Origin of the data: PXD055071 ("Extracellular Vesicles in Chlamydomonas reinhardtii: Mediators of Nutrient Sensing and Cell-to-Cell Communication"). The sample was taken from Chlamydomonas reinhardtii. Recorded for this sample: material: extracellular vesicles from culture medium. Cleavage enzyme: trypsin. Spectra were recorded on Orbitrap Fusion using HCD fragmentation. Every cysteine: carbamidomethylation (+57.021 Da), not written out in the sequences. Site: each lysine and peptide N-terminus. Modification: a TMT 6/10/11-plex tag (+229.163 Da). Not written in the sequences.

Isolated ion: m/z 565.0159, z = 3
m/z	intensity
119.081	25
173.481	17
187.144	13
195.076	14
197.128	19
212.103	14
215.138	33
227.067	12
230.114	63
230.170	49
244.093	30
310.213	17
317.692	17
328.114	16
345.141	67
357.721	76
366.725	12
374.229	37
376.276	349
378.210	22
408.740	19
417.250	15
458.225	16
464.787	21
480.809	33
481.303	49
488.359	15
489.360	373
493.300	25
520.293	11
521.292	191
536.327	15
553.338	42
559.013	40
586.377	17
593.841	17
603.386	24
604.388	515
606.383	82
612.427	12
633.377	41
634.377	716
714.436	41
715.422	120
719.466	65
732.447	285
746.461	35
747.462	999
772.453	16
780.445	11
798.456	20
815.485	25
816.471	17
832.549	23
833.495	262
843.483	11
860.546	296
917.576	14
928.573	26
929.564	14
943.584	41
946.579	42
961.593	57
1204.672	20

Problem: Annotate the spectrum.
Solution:
y1	376.276
y2	489.360
y3	604.388
y4	732.447
y4^2	366.725
y5	833.495
y5^2	417.250
y6	946.579
b3	521.292
b4	634.377
b5	747.462
b6	860.546
b7	961.593
b9	1204.672
y3-H2O	586.377
y4-H2O	714.436
y4-NH3	715.422
y4-H2O^2	357.721
y5-H2O	815.485
y5-NH3	816.471
y5-NH3^2	408.740
y6-H2O	928.573
y6-H2O^2	464.787
b7-H2O	943.584
a3	493.300
a4	606.383
a5	719.466
a6	832.549
precursor-H2O^3	559.013
internal LT-CO	187.144
internal LT-H2O	197.128
internal TQ-H2O	212.103
internal LT	215.138
internal TQ	230.114
internal QD	244.093
internal TQD	345.141
internal LTQD	458.225
whole tag	230.170

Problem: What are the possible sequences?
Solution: GSFLLLTQDLK (prob. 99%)

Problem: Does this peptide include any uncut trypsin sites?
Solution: None were missed.

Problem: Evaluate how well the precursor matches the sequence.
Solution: The m/z should be 565.0149 in theory, so the error is +1.8 ppm.

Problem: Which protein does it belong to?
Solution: Uncharacterized protein (CHLRE_03g166050v5, A8IFC8), residues 164 to 174.

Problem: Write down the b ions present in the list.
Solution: b3, b4, b5, b6, b7 and b9.